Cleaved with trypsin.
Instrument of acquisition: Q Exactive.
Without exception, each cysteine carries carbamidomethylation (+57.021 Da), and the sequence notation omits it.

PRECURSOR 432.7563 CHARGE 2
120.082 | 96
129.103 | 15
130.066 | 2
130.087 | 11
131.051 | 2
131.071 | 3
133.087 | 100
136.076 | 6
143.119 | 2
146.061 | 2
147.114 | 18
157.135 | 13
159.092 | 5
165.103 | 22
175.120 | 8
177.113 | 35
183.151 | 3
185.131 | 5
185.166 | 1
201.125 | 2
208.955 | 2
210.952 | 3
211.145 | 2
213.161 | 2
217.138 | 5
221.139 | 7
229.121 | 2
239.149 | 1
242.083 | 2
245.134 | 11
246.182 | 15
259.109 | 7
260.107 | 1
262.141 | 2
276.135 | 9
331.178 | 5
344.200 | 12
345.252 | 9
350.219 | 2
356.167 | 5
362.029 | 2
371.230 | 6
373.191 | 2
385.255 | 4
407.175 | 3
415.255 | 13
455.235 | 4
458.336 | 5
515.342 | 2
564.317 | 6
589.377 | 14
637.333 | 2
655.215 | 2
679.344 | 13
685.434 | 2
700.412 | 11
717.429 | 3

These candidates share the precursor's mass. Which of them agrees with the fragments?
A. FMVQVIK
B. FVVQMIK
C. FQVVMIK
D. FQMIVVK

D

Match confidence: confident
Fragment annotation: y1 at 147.114; y2 at 246.182; y3 at 345.252; y4 at 458.336; y5 at 589.377; y6 at 717.429; b2 at 276.135; b3 at 407.175; y1-H2O at 129.103; y1-NH3 at 130.087; y6-NH3 at 700.412; b2-NH3 at 259.109; internal MIV at 344.200; internal QMI at 373.191; imm. F at 120.082